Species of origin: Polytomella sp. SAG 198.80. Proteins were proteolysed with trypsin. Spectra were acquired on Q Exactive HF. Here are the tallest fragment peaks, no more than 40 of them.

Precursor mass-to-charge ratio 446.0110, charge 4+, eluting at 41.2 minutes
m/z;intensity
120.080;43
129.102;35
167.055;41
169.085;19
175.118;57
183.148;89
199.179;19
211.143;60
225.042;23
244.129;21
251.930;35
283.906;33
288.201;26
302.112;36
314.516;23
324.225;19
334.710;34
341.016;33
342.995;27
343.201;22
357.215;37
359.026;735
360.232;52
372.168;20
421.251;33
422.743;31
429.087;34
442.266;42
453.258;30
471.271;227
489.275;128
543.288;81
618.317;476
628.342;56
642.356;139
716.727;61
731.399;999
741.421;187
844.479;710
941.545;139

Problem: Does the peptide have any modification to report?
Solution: No, nothing to report.

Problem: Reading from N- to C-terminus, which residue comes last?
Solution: R, arginine.

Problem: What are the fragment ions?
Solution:
175.118,y1 +R
360.232,y3 +GK
489.275,y4 +E
618.317,y5 +E
731.399,y6 +L
844.479,y7 +L
422.743,y7^2
941.545,y8 +P
471.271,y8^2
314.516,y8^3
442.266,b4
628.342,b5 +W
741.421,b6 +L
183.148,internal-PL-CO
211.143,internal-PL
244.129,internal-KD
302.112,internal-DW
324.225,internal-PLL
543.288,internal-KDWL

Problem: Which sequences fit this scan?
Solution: VVKDWLVPLLEEGKR
Confidence: near certain, 99%

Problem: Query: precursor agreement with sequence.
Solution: A theoretical m/z of 446.0135 puts the error at -5.5 ppm.

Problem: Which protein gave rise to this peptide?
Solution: FACT complex subunit (PPAR00522_LOCUS21503, A0A7S0VKR2, Polytomella parva), residues 196 to 210.